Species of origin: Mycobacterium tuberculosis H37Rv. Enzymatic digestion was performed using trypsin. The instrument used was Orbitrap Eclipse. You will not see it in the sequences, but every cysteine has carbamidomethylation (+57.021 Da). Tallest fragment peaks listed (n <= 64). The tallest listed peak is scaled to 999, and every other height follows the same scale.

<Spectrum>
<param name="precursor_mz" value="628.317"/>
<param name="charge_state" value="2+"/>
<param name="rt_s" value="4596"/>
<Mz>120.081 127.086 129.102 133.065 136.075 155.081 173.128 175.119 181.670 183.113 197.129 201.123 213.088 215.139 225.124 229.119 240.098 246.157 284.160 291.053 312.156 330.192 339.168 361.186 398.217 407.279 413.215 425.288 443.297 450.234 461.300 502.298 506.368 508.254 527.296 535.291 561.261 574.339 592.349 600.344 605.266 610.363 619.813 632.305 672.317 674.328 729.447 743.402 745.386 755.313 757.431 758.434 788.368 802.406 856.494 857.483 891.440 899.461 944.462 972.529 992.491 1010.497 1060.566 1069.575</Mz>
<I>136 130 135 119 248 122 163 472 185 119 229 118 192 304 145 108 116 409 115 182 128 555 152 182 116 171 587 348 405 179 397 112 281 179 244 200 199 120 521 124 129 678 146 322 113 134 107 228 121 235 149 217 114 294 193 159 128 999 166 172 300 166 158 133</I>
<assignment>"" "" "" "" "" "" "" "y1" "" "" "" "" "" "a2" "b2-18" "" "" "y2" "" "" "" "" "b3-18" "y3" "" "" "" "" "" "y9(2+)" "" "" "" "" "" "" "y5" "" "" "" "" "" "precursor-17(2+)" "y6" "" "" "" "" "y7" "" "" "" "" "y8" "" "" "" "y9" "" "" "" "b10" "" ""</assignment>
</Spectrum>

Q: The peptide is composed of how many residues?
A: 12 residues in total.

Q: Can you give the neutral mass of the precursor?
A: 1254.619 Da, i.e. (m/z − 1.00728) × 2.

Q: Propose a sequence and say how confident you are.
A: ELNPGLAEADAR (confident)

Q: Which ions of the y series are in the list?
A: y1, y2, y3, y5, y6, y7, y8 and y9.